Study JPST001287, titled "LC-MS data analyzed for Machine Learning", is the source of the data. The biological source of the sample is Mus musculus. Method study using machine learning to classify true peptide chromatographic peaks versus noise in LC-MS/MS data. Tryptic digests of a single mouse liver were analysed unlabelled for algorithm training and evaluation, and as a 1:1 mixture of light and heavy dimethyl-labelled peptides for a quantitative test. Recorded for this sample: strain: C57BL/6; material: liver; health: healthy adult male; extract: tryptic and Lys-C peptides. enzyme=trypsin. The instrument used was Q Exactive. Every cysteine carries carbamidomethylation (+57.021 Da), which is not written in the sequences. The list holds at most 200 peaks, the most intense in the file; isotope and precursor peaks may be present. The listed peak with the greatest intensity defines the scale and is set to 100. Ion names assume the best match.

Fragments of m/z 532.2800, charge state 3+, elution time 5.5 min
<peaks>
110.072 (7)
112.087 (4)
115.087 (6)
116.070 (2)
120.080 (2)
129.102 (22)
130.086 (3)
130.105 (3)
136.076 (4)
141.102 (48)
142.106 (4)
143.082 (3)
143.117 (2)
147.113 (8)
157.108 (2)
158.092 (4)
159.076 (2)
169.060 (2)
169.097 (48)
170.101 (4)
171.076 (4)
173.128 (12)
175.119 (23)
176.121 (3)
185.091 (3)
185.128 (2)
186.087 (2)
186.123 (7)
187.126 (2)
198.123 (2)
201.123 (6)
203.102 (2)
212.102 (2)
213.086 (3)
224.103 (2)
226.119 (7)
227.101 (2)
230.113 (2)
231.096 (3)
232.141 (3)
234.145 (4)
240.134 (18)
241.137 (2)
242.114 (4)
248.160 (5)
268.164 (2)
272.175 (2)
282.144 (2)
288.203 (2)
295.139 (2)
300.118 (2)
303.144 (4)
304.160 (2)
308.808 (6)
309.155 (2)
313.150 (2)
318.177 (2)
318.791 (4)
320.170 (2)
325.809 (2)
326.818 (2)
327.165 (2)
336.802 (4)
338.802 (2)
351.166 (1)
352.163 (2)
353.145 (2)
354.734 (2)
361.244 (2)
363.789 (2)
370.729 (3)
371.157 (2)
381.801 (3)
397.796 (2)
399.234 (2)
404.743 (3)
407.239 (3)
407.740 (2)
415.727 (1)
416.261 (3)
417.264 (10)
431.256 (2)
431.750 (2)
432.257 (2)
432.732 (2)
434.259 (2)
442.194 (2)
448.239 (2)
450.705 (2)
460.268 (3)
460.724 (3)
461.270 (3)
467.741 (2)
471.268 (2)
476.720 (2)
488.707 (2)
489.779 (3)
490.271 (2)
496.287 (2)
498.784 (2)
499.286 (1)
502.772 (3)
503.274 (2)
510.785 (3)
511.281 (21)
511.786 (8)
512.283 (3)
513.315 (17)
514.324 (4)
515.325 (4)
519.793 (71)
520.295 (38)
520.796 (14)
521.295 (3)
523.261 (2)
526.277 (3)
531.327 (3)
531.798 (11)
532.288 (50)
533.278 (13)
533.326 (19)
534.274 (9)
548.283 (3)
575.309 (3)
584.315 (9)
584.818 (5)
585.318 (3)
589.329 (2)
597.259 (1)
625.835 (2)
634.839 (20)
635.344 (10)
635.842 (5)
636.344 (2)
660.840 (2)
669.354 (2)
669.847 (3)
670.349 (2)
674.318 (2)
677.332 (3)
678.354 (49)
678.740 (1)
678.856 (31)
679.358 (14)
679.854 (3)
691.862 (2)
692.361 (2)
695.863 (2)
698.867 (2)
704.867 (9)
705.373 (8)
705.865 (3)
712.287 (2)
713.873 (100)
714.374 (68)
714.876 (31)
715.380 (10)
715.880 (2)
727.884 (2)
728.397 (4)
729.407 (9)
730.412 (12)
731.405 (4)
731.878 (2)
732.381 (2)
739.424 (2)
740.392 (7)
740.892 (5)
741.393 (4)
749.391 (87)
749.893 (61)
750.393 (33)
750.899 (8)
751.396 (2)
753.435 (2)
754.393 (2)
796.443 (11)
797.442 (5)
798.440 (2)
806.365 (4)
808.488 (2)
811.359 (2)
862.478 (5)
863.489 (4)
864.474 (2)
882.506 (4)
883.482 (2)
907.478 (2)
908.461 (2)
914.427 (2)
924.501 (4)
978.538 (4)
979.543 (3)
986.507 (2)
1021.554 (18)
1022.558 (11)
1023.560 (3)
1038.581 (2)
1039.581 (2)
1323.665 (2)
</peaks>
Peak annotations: y14^2+ 713.87, y15^2+ 749.39, y10^2+ 519.79, y14^2+ isotope 714.37, y15^2+ isotope 749.89, y13^2+ 678.35, a2 141.10, b2 169.10, y10^2+ isotope 520.30, y15^2+ 2nd isotope 750.39, y14^2+ 2nd isotope 714.88, y13^2+ isotope 678.86, y1 175.12, y10-NH3^2+ 511.28, y12^2+ 634.84, y10-NH3 1021.55, b3 240.13, y5 513.32, y10^2+ 2nd isotope 520.80, y13^2+ 2nd isotope 679.36, y10-NH3 isotope 1022.56, y8-NH3 796.44, y14^2+ 3rd isotope 715.38, y12^2+ isotope 635.34, y11^2+ 584.32, y14-H2O^2+ 704.87, y14-H2O^2+ isotope 705.37, y10-NH3^2+ isotope 511.79, y15^2+ 3rd isotope 750.90, PQ internal 226.12, y15-H2O^2+ 740.39, AA-CO internal 115.09, y15-H2O^2+ isotope 740.89, y8-NH3 isotope 797.44, y11^2+ isotope 584.82, y12^2+ 2nd isotope 635.84, y1-NH3 158.09, b2 isotope 170.10, y9-NH3 924.50, a2 isotope 142.11, immonium R-NH3 112.09, y15-H2O^2+ 2nd isotope 741.39, y8^2+ 407.24, y11-H2O^2+ 575.31, y11^2+ 2nd isotope 585.32, y13^2+ 3rd isotope 679.85, y2 232.14, AA internal 143.08, prec-H2O^3+ 526.28, y4 416.26, TE internal 231.10, y10-NH3^2+ 2nd isotope 512.28, y10-NH3 2nd isotope 1023.56, y10-H2O^2+ 510.79, y1 isotope 176.12, y13-NH3^2+ 669.85, TE-H2O internal 213.09, y10^2+ 3rd isotope 521.30, b4-H2O 309.16, y10 isotope 1039.58, AS internal 159.08, y13-H2O^2+ 669.35, b4 327.17, TE-CO internal 203.10, y12-H2O^2+ 625.84, y10 1038.58, PQ-CO internal 198.12, y12^2+ 3rd isotope 636.34, b3 isotope 241.14, y1-H2O 157.11, QG internal 186.09, y4-NH3 399.23, y8-NH3 2nd isotope 798.44, y13-NH3^2+ isotope 670.35, AL internal 185.13, y5-NH3 496.29, y7-NH3 739.42, y8^2+ isotope 407.74, AAS-H2O internal 212.10, AAS internal 230.11, EP internal 227.10, y9^2+ 471.27
Leading candidate: PAASTEPQGSRPALGR
Estimated confidence: 0.99
Also possible: none in contention
Chemical formula: C66H111N23O23 | Calculated mass: 1593.8223 Da | Precursor mass error: -2.6 ppm | Explained intensity: 70% | Cleavages seen: 12 of 15 | Protein: START domain-containing protein 10 (Stard10, Q9JMD3) | Taxon: Mus musculus | Measured neutral mass: 1593.818 Da | Order not fixed by the main ion series: G9-R11, A13-L14